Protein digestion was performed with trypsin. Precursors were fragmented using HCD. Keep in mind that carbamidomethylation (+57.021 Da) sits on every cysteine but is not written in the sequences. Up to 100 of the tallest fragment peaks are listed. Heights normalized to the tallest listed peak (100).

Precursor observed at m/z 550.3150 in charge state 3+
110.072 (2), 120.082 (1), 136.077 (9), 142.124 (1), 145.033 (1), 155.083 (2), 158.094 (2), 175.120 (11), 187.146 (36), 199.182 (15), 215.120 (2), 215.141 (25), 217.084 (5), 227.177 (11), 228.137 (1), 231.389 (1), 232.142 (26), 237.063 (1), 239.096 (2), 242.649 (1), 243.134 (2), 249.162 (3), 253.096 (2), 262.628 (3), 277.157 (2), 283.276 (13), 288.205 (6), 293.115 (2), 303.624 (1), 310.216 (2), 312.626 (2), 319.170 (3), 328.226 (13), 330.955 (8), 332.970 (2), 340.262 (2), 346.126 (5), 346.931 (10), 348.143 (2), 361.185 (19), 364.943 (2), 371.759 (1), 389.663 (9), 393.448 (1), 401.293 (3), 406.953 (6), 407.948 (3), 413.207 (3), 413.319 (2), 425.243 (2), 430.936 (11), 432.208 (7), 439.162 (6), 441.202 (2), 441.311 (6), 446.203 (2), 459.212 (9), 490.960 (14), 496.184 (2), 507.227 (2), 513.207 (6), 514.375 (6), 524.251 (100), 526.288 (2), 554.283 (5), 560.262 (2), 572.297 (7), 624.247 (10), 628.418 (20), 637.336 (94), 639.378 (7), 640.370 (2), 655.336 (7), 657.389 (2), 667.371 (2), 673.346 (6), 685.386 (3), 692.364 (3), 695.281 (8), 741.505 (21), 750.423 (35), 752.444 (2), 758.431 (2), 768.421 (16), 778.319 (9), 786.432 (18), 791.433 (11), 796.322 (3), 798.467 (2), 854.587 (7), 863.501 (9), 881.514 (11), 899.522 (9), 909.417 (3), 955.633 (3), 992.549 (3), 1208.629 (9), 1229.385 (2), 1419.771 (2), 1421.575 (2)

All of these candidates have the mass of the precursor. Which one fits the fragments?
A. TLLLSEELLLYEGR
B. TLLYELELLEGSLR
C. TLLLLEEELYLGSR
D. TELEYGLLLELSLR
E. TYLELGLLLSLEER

A: TLLLSEELLLYEGR. Matches (b and y ions) = 17 for A, 4 for B, 6 for C, 2 for D and 1 for E.

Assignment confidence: secure, 99%
Assigned peaks: 136.077 [immonium Y], 158.094 [y1-NH3], 175.120 [y1], 187.146 [a2], 199.182 [internal-LL-CO], 215.141 [b2], 217.084 [internal-SE], 227.177 [internal-LL], 232.142 [y2], 243.134 [internal-EL], 249.162 [internal-LY-CO], 262.628 [y4^2], 277.157 [internal-LY], 293.115 [internal-YE], 310.216 [b3-H2O], 319.170 [y5^2], 328.226 [b3], 340.262 [internal-LLL], 346.126 [internal-SEE], 361.185 [y3], 441.311 [b4], 459.212 [internal-LSEE], 507.227 [y4-NH3], 524.251 [y4], 637.336 [y5], 639.378 [b6-H2O], 657.389 [b6], 750.423 [y6], 758.431 [a7], 768.421 [b7-H2O], 786.432 [b7], 863.501 [y7], 881.514 [b8-H2O], 899.522 [b8], 992.549 [y8], 1208.629 [y10]